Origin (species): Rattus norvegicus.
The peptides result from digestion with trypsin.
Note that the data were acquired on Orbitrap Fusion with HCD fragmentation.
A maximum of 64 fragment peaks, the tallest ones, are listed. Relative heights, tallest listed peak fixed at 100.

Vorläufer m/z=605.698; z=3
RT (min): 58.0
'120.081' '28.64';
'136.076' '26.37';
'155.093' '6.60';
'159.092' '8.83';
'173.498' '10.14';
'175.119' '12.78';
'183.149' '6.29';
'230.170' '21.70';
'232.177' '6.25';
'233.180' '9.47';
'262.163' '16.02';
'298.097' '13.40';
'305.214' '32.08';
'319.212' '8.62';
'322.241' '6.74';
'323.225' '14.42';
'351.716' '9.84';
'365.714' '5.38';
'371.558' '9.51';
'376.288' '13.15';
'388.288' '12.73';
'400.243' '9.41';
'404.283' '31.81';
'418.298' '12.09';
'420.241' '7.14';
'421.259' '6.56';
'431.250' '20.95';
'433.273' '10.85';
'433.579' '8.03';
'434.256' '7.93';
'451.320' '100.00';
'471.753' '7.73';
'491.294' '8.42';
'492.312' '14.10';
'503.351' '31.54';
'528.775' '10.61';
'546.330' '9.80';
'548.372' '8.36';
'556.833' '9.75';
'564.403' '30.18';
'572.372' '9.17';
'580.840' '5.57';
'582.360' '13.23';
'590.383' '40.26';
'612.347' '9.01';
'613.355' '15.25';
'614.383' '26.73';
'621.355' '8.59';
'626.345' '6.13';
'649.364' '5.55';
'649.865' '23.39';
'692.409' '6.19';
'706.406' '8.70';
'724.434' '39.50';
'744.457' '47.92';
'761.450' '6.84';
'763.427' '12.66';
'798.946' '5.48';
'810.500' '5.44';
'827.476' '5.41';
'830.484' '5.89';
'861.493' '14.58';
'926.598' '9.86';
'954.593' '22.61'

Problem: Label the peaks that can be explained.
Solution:
- y1, 451.320
- y2, 564.403
- y3, 724.434
- y4, 861.493
- y4^2+, 431.250
- y8^2+, 613.355
- y10^2+, 706.406
- b1, 404.283
- b2, 503.351
- b3, 590.383
- b5, 744.457
- b7, 954.593
- b8^2+, 546.330
- b9^2+, 626.345
- b3-18, 572.372
- a1, 376.288
- a7, 926.598
- int(HC[Carbamidomethyl]), 298.097
- cleaved tag, 305.214

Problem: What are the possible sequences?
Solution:
1. [TMTpro]-VVSPGPLHC[Carbamidomethyl]LK[TMTpro] (prob. 99%)

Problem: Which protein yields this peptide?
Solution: Solute carrier family 25 member 36 (Slc25a36, D4ACN9), residues 59 to 69 (shared; other genes: 2).

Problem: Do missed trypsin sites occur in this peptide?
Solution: None.

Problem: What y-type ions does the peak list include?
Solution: y1, y2, y3, y4, y8 and y10.